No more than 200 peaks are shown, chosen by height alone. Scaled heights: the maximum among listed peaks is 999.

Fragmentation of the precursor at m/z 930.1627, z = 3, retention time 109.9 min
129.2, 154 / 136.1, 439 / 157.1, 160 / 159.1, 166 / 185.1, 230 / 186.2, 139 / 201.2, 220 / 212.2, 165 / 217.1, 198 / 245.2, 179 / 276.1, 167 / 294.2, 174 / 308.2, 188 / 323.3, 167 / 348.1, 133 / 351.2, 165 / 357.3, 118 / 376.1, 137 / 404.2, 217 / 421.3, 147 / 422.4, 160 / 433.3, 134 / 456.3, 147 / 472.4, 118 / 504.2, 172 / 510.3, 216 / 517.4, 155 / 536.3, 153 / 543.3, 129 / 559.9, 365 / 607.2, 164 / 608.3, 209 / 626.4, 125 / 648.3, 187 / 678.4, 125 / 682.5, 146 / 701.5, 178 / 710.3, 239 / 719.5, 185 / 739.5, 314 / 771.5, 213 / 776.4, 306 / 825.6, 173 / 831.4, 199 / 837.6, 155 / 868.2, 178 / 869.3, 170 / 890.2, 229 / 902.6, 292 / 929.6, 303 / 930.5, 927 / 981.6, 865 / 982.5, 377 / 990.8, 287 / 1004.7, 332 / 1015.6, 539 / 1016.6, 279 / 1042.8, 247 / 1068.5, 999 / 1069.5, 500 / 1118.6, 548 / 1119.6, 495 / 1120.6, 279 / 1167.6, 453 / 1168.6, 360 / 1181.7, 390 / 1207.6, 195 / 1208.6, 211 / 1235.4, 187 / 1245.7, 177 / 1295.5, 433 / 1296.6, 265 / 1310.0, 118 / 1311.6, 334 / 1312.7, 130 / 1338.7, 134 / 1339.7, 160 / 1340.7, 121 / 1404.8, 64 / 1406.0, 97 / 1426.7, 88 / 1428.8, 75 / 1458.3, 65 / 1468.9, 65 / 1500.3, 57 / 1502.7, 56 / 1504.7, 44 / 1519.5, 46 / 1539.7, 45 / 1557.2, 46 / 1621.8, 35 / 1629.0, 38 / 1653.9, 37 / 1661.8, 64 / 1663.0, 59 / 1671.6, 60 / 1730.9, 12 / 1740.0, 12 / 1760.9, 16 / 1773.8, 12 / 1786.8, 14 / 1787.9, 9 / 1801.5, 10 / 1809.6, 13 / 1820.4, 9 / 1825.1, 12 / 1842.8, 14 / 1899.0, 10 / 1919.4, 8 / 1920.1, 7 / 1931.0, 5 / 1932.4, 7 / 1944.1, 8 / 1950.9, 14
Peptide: AIVKDVIYICPFMGAVSGTLTVTDFK
Match confidence: firm
Elemental formula: C129H206N28O36S2
Theoretical neutral mass: 2787.4591 Da
Matched intensity: 46%
Bonds covered: 15 of 25
Source protein: Phosphatidylinositol-3-phosphate phosphatase MTMR1 (Mtmr1, Q9Z2C4)
Position in protein: 112-137
Species: Mus musculus
Observed mass: 2787.466 Da
Residues whose order the peaks leave open: A1-I2, V3-V6, P11-F12, G18-L20, T21-V22, T23-D24, F25-K26
Fragment annotation:
- 294.2: y_2
- 510.3: y_4
- 710.3: y_6
- 981.6: y_9
- 1068.5: y_10
- 1167.6: y_11
- 1295.5: y_13
- 648.3: y_13^2
- 1426.7: y_14
- 1773.8: y_17
- 185.1: b_2
- 626.4: b_6
- 739.5: b_7
- 902.6: b_8
- 1015.6: b_9
- 1118.6: b_10
- 559.9: b_10^2
- 776.4: b_14^2
- 1621.8: b_15
- 129.2: y_1-H2O
- 276.1: y_2-H2O
- 1653.9: y_16-NH3
- 1181.7: b_23-H2O^2
- 157.1: a_2
- 608.3: b_11^2 or b_6-H2O
- 136.1: imm Y
- 982.5: y_9+i
- 1016.6: b_9+i
- 1069.5: y_10+i
- 1168.6: y_11+i
- 1296.6: y_13+i

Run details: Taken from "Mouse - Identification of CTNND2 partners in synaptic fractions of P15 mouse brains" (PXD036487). Sample species: Mus musculus. Experimental condition: strain: Swiss; material: brain synaptic membrane fraction; time: postnatal day 15. The enzyme used for digestion was trypsin. Acquired on Orbitrap Fusion with HCD. Fragment masses are of low resolution, good to about 0.5 m/z.